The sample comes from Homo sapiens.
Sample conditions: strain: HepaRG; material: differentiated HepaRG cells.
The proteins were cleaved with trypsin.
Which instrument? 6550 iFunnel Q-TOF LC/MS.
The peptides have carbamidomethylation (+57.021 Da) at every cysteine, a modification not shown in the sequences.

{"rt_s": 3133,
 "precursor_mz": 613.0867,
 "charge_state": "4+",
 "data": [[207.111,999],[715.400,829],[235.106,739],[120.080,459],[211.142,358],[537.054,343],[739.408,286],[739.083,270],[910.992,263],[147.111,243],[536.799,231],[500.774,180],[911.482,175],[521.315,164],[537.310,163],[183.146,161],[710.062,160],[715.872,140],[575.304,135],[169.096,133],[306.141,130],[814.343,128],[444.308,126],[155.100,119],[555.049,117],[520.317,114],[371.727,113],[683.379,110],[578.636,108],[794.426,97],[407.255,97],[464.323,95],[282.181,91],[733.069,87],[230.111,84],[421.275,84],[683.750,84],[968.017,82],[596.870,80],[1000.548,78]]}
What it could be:
  SFAPILPHLAEEVFQHIPYIK 0.90
Modifications: none
Monoisotopic mass: 2448.3206 Da
Matched intensity: 65%
Bond coverage: 6 of 20
Protein match: Isoleucine--tRNA ligase, mitochondrial (IARS2, Q9NSE4)
Residues: 833-853
Observed mass: 2448.318 Da
Residues the ladder does not order: S1-F2, P4-L6, H8-I17, P18-I20
Identified fragments:
* 147.11 = y1
* 520.32 = y4
* 575.30 = y14 3+
* 910.99 = y15 2+
* 715.40 = y18 3+
* 536.80 = y18 4+
* 739.08 = y19 3+
* 235.11 = b2
* 306.14 = b3
* 207.11 = a2
* 169.10 = internal-AP
* 211.14 = internal-PI
* 282.18 = internal-API
* 120.08 = imm. F
* 537.05 = y18 4+ isotope
* 537.31 = y18 4+ 2nd isotope